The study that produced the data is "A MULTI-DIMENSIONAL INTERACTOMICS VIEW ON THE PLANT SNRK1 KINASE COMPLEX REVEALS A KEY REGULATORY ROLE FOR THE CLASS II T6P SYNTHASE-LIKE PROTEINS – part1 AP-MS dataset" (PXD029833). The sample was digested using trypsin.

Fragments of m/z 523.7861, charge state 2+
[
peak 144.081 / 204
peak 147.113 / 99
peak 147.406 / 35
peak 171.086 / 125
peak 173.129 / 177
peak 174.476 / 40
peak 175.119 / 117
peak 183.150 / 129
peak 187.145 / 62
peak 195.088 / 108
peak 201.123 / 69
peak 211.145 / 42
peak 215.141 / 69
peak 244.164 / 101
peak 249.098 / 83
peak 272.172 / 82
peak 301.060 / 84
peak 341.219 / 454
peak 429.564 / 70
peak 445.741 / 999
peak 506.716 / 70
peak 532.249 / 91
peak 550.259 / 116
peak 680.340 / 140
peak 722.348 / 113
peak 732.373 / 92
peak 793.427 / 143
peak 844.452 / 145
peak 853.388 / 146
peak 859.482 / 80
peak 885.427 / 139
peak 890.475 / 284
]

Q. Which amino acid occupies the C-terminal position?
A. K = lysine.

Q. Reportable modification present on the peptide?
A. No modification to report.

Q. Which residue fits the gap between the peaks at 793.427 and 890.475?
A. Measured gap 97.048 versus residue mass 97.053: a match to proline (P).

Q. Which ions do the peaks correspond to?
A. y1 = 147.11; y2 = 244.16; y3 = 341.22; y6 = 680.34; y7 = 793.43; y8 = 890.48; y8²⁺ = 445.74; internal PL-CO = 183.15; internal PL = 211.15; internal PLDSH = 550.26

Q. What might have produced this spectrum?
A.
  GVPLDSHPPK (almost certain)

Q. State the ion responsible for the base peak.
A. The identity of the m/z 445.741 peak is y8²⁺: the last 8 residues (PLDSHPPK), charge 2+.